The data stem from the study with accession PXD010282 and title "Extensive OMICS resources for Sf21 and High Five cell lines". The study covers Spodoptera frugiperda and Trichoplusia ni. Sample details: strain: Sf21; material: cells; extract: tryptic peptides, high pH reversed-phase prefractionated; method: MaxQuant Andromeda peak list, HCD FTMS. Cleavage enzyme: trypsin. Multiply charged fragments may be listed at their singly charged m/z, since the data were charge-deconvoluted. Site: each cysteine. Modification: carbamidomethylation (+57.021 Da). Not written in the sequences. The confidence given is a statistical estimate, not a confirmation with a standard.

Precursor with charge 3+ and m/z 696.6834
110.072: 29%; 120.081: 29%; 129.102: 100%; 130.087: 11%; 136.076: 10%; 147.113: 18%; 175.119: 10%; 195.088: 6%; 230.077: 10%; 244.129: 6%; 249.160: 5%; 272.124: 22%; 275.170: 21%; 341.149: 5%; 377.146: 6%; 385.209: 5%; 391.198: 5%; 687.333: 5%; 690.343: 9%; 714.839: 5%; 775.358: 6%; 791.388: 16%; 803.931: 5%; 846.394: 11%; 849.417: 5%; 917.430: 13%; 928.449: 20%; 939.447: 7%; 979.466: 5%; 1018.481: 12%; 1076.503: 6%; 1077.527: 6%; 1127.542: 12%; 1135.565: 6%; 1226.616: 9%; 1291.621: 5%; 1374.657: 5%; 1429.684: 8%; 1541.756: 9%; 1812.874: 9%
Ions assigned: y1 +K (147.11); y3 +GA (275.17); y7 (690.34); y8 +T (791.39); y9 +H (928.45); y11 +AQ (1127.54); y12 +V (1226.62); y14²⁺ +SD (714.84); y15 +I (1541.76); y18 +DGV (1812.87); b3 +FKD (391.20); y1-H2O (129.10); y1-NH3 (130.09); KD internal (244.13); DGV internal (272.12); DGVI internal (385.21); imm H (110.07); imm F (120.08)
Top hit: FKDGVISDVAQHTSQAEGAK
Match confidence: almost certain
Runners-up: none in contention
Explained intensity: 68%; Cleavages seen: 11 of 19; Residues whose order the peaks leave open: F1-K2, G4-V5, S7-D8, A10-Q11, S14-E17, G18-A19